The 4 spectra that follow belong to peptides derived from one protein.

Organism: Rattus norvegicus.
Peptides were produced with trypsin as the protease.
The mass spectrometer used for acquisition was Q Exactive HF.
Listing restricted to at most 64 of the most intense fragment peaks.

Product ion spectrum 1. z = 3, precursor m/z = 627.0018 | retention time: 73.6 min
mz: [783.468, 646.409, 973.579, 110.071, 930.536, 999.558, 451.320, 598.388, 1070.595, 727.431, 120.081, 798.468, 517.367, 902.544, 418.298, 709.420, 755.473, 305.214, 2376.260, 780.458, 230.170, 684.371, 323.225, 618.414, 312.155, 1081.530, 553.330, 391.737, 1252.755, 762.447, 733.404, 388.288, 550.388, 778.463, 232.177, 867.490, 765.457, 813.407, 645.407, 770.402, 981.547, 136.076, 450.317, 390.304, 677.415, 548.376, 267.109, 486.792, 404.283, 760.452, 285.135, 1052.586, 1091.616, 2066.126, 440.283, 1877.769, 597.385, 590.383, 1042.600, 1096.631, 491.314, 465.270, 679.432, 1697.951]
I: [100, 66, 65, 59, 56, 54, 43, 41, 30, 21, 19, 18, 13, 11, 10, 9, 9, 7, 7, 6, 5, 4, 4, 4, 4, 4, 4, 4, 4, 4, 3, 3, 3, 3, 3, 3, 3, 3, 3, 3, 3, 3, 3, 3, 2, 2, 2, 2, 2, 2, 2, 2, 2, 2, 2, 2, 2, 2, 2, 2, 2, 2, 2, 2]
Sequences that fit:
  (+304.21)-LVEHFC(+47.98)AEFK(+304.21) - 0.90
Marked peaks: [(451.32, "y1"), (598.39, "y2"), (727.43, "y3"), (798.47, "y4"), (418.30, "b1"), (517.37, "b2"), (646.41, "b3"), (783.47, "b4"), (930.54, "b5"), (1081.53, "b6"), (709.42, "y3-H2O"), (780.46, "y4-H2O"), (765.46, "b4-H2O"), (390.30, "a1"), (618.41, "a3"), (755.47, "a4"), (902.54, "a5"), (267.11, "internal-EH"), (285.14, "internal-HF"), (110.07, "immonium H"), (120.08, "immonium F"), (305.21, "tag ion")]

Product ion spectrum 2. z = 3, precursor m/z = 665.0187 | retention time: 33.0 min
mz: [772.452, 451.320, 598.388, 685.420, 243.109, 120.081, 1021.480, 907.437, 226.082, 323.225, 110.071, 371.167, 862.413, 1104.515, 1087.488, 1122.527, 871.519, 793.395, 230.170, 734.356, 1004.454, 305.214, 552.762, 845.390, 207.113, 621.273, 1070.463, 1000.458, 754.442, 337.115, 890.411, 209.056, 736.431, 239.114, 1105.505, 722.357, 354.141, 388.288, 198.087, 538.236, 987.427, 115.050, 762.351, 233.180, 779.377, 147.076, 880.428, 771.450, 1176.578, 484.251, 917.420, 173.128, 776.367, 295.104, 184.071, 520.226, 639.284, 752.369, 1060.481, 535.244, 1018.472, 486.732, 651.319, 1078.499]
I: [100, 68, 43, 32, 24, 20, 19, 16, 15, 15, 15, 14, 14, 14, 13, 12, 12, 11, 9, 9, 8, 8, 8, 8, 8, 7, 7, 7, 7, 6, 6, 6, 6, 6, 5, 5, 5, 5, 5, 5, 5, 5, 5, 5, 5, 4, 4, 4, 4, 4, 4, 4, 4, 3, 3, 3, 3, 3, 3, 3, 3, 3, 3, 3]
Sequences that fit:
  NQQITHANNTVSSFK(+304.21) - 0.99
Marked peaks: [(451.32, "y1"), (598.39, "y2"), (685.42, "y3"), (772.45, "y4"), (871.52, "y5"), (243.11, "b2"), (371.17, "b3"), (484.25, "b4"), (722.36, "b6"), (793.40, "b7"), (907.44, "b8"), (1021.48, "b9"), (1122.53, "b10"), (754.44, "y4-H2O"), (226.08, "b2-NH3"), (354.14, "b3-NH3"), (776.37, "b7-NH3"), (890.41, "b8-NH3"), (1004.45, "b9-NH3"), (1104.52, "b10-H2O"), (1105.51, "b10-NH3"), (552.76, "b10-H2O++"), (239.11, "internal-TH"), (110.07, "immonium H"), (120.08, "immonium F"), (305.21, "tag ion")]

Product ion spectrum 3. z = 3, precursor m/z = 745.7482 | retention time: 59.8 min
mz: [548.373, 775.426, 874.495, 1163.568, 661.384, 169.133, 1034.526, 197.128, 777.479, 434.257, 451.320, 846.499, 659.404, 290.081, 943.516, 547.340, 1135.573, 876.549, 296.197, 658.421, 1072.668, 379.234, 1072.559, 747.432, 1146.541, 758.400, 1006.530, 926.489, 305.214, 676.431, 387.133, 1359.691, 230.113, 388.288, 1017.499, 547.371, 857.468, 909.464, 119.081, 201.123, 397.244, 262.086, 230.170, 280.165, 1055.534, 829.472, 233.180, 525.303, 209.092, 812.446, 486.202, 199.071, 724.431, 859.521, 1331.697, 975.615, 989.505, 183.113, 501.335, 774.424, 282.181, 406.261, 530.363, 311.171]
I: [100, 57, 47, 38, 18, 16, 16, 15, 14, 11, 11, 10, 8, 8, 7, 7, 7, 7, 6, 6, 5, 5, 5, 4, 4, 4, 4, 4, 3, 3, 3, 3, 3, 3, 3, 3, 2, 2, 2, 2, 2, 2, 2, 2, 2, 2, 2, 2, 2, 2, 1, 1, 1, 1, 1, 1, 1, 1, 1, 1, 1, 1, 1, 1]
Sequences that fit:
  (+304.21)-ELNNVC(+57.02)EPVVTQPK(+304.21) - 0.99
Marked peaks: [(451.32, "y1"), (548.37, "y2"), (676.43, "y3"), (777.48, "y4"), (876.55, "y5"), (975.62, "y6"), (1072.67, "y7"), (434.26, "b1"), (547.34, "b2"), (661.38, "b3"), (775.43, "b4"), (874.50, "b5"), (1034.53, "b6"), (1163.57, "b7"), (1359.69, "b9"), (530.36, "y2-H2O"), (658.42, "y3-H2O"), (659.40, "y3-NH3"), (859.52, "y5-NH3"), (758.40, "b4-NH3"), (857.47, "b5-NH3"), (1017.50, "b6-NH3"), (1146.54, "b7-NH3"), (406.26, "a1"), (747.43, "a4"), (846.50, "a5"), (1006.53, "a6"), (1135.57, "a7"), (1331.70, "a9"), (169.13, "internal-PV-CO"), (183.11, "internal-VT-H2O"), (197.13, "internal-PV"), (201.12, "internal-VT"), (230.11, "internal-TQ"), (262.09, "internal-C(+57.02)E-CO"), (290.08, "internal-C(+57.02)E"), (296.20, "internal-PVV"), (387.13, "internal-C(+57.02)EP"), (397.24, "internal-PVVT"), (486.20, "internal-VC(+57.02)EP"), (525.30, "internal-PVVTQ"), (305.21, "tag ion")]

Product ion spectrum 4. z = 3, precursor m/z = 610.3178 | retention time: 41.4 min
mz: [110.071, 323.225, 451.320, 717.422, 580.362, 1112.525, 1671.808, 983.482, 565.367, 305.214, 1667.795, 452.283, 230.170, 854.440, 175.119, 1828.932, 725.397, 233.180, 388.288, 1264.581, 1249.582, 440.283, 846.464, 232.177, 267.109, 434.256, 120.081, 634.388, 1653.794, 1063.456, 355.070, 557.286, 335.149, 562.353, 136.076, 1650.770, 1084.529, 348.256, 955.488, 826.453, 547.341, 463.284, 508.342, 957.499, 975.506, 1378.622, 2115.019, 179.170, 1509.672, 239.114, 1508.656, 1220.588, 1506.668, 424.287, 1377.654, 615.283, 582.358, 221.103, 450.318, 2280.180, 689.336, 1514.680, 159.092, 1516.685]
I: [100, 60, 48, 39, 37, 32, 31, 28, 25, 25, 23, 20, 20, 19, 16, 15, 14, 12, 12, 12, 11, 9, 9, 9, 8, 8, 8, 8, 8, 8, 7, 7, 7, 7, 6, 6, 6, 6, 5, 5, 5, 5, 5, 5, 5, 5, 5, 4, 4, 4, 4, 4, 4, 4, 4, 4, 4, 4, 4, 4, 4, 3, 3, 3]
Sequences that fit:
  (+304.21)-FIC(+57.02)EQ(+0.98)EHEK(+304.21) - 0.99
Marked peaks: [(451.32, "y1"), (580.36, "y2"), (717.42, "y3"), (846.46, "y4"), (975.51, "y5"), (1264.58, "y7"), (1377.65, "y8"), (689.34, "y8++"), (452.28, "b1"), (565.37, "b2"), (725.40, "b3"), (854.44, "b4"), (983.48, "b5"), (1112.53, "b6"), (1249.58, "b7"), (1378.62, "b8"), (562.35, "y2-H2O"), (957.50, "y5-H2O"), (424.29, "a1"), (955.49, "a5"), (1084.53, "a6"), (1828.93, "prec"), (239.11, "internal-EH-CO"), (267.11, "internal-EH"), (110.07, "immonium H"), (120.08, "immonium F"), (305.21, "tag ion")]

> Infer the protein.
Heat shock protein 105 kDa (Hsph1, Q66HA8).

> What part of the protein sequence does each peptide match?
NQQITHANNTVSSFK (54-68), LVEHFCAEFK (240-249), FICEQEHEK (657-665), ELNNVCEPVVTQPK (792-805).

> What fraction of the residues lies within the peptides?
Residue count: 48 covered of 858 total (6%).